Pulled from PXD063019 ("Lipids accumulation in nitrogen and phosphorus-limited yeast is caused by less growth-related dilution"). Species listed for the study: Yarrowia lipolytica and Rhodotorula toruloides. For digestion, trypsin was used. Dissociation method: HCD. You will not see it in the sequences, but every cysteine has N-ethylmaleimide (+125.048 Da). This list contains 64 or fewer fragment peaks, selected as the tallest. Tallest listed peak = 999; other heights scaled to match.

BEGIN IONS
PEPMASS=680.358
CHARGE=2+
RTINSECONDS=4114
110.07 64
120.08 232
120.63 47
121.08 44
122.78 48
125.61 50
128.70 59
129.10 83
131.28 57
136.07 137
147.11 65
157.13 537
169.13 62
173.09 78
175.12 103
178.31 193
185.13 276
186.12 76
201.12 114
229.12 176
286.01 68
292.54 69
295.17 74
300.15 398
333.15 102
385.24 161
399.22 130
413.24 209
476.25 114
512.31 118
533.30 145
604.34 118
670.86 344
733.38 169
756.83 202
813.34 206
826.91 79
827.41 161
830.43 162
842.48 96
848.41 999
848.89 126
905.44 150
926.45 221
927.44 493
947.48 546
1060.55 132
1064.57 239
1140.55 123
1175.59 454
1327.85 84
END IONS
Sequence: AIDLVDEASASLR, probability 99%
Modifications: none; Molecular formula: C57H98N16O22; Intensity explained: 52%; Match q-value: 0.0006; Neutral mass: 1358.701 Da
Explained peaks: 157.13 = a2, 175.12 = y1, 185.13 = b2, 201.12 = int. SL, 229.12 = int. ID, 300.15 = b3, 385.24 = a4, 413.24 = b4, 512.31 = b5, 533.30 = y5, 604.34 = y6, 733.38 = y7, 827.41 = b8, 848.41 = y8, 947.48 = y9, 1060.55 = y10, 1175.59 = y11